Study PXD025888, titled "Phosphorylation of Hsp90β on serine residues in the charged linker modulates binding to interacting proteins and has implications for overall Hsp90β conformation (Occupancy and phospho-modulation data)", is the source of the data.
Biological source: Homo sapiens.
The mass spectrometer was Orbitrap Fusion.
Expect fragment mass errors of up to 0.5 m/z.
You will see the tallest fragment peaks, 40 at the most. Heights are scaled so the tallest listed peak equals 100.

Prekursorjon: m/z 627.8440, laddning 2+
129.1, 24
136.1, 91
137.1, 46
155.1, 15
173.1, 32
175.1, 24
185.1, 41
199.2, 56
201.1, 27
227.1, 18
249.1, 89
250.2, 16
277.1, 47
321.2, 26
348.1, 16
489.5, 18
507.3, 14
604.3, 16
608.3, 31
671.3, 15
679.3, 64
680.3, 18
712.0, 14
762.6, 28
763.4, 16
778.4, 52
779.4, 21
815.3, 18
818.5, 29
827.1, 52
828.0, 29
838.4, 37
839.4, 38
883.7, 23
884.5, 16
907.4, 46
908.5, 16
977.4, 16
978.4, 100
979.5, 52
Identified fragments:
y1 185.1
y2 321.2
y4 507.3
y5 608.3
y6 679.3
y7 778.4
y8 907.4
y9 978.4
b2 277.1
b3 348.1
a2 249.1
y6+i 680.3
y7+i 779.4
y8+i 908.5
y9+i 979.5
Top candidate: YLAEVATGEK(+8.01)R(+10.01) [99%]
Molecular formula: C42[13C]12H89N9[15N]6O18
Theoretical neutral mass: 1253.6735 Da
Matched intensity: 47%
Bond coverage: 8 of 10
Protein: 14-3-3 protein gamma (YWHAG, P61981)
Position in protein: 133-143
Taxon: Homo sapiens
Measured neutral mass: 1253.673 Da